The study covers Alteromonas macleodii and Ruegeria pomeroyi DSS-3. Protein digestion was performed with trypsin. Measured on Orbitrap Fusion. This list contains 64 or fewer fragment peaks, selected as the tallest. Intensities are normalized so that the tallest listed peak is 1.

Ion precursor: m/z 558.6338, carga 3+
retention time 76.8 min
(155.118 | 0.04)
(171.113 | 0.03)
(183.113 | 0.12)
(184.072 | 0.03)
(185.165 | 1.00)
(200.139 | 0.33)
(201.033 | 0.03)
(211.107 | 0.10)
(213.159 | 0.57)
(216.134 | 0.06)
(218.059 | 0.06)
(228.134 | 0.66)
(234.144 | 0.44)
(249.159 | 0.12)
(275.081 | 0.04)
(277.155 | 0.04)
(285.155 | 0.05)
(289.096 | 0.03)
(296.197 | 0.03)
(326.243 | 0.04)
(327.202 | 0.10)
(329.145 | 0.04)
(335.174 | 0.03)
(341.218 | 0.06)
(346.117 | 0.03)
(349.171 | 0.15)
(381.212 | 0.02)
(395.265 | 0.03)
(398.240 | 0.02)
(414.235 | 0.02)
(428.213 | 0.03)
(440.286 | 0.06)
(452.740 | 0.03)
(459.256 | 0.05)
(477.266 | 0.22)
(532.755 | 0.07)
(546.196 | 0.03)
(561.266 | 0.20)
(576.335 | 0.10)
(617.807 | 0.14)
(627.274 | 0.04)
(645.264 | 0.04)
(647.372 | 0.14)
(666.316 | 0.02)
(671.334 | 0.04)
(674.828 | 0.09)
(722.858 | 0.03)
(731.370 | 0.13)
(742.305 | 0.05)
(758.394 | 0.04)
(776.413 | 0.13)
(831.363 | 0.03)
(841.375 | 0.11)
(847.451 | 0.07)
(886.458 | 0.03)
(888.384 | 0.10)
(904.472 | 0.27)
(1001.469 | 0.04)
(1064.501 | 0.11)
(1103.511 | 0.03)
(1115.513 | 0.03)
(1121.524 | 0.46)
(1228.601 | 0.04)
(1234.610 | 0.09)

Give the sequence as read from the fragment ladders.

A neutral mass of 1672.880 Da follows from the precursor at m/z 558.6338 with charge 3+.

y ladder, read from the C-terminal end, beginning with water plus a proton (19.018):
y2 234.144: +215.126 = perhaps K + S (order unknown)
y3 349.171: +115.027 = D
y4 477.266: +128.095 = K
y5 576.335: +99.069 = V
y6 647.372: +71.037 = A
y7 776.413: +129.041 = E
y8 847.451: +71.038 = A
y9 904.472: +57.021 = G
y10 1064.501: +160.029 = C(+57.02)
y11 1121.524: +57.023 = G
y12 1234.610: +113.086 = L/I
From the last y ion to the whole peptide (MH+): 439.28 = a stretch of undetermined residues

b ions read from the N-terminal end; the starting point is a proton (1.007):
b2 213.159: +212.152 = perhaps L/I + V (order unknown)
b3 326.243: +113.084 = L/I
b4 440.286: +114.043 = N

These steps get as far as [gap 212.152]LNLGC[Carbamidomethyl]GAEAVKD[gap 215.126], leaving the gaps open. L stands for leucine or isoleucine, which have the same mass.

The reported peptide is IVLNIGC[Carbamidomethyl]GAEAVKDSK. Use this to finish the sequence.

IV weighs 212.152, for the gap of 212.152.
SK weighs 215.127, for the gap of 215.126.
The whole peptide comes to 1672.882 Da, against 1672.880 measured.

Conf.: very strong, 99%
Peak annotations:
- IG internal, 171.113
- a2, 185.165
- LN-CO internal, 200.139
- b2, 213.159
- y2-H2O, 216.134
- GC[Carbamidomethyl] internal, 218.059
- LN internal, 228.134
- y2, 234.144
- GC[Carbamidomethyl]G internal, 275.081
- NIG internal, 285.155
- C[Carbamidomethyl]GA internal, 289.096
- b3, 326.243
- VLN internal, 327.202
- GAEA internal, 329.145
- LNI internal, 341.218
- GC[Carbamidomethyl]GA internal, 346.117
- y3, 349.171
- LNIG internal, 398.240
- AVKD internal, 414.235
- b4, 440.286
- y9++, 452.740
- y4-H2O, 459.256
- y4, 477.266
- y10++, 532.755
- y11++, 561.266
- y5, 576.335
- y12++, 617.807
- y6, 647.372
- y13-NH3++, 666.316
- y13++, 674.828
- y14-NH3++, 722.858
- y14++, 731.370
- y7, 776.413
- y8, 847.451
- y9-H2O, 886.458
- y9, 904.472
- y10, 1064.501
- y11-H2O, 1103.511
- y11, 1121.524
- y12, 1234.610